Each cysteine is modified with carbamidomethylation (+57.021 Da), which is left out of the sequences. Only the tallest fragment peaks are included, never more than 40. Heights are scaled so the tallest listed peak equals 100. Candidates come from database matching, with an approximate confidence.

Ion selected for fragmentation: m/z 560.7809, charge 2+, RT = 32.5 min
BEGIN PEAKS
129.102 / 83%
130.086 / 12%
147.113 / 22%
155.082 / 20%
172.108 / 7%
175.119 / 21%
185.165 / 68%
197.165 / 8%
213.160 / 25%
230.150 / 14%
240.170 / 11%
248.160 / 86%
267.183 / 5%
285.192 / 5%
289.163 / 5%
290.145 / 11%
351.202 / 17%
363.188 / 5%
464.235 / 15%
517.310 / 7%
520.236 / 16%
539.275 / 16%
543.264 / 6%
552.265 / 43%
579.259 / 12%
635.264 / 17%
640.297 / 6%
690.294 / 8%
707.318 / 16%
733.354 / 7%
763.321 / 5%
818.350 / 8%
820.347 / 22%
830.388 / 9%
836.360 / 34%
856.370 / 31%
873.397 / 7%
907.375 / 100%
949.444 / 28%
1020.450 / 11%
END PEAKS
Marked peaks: 147.11 y1 | 248.16 y2 | 363.19 y3 | 464.24 y4 | 579.26 y5 | 707.32 y6 | 836.36 y7 | 949.44 y8 | 172.11 b1 | 285.19 b2 | 873.40 b7 | 129.10 y1-H2O | 130.09 y1-NH3 | 230.15 y2-H2O | 690.29 y6-NH3 | 818.35 y7-H2O | 267.18 b2-H2O | 640.30 b5-NH3 | 856.37 b7-NH3 | 552.27 p-NH3²⁺
Best hit: (carb)-KIEQDTDTK
Posterior probability: 0.99
Chemical formula: C45H77N13O20
Monoisotopic mass: 1119.5408 Da
Intensity explained: 53%
Order not shown by the fragments: none

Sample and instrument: This sample is of Homo sapiens origin. Conditions of this sample: material: cell line; strain: SNU119. Proteins were cut into peptides with trypsin. Fragmentation mode: HCD.